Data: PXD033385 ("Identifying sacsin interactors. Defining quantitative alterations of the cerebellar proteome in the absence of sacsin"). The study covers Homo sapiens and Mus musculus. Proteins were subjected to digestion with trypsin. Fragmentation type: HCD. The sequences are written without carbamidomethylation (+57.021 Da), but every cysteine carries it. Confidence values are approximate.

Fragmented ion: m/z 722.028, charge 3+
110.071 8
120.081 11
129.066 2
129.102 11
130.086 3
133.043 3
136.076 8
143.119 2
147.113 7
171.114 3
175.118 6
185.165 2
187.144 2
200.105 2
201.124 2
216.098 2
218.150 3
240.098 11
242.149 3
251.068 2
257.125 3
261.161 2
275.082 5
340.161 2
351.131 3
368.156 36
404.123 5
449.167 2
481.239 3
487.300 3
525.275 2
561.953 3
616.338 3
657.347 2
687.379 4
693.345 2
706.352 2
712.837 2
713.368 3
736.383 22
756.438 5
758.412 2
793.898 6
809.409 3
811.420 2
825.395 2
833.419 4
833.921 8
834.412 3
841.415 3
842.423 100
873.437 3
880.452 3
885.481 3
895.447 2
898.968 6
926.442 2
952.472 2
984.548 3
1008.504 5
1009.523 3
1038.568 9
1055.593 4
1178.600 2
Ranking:
- [Gln->pyro-Glu]-QQQLPDGTGRDLNAAEALQR (0.99)
Matched intensity: 59%
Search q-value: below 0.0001
Measured neutral mass: 2163.062 Da
Peak identities:
y1: 175.118
y4: 487.300
y5: 616.338
y6: 687.379
y7: 758.412
y12++: 657.347
y14++: 736.383
y15++: 793.898
y16++: 842.423
y17++: 898.968
b2: 240.098
b3: 368.156
b4: 481.239
y16-H2O++: 833.419
y16-NH3++: 833.921
b3-NH3: 351.131
a3: 340.161
int GTG: 216.098
int QL: 242.149
int QQ: 257.125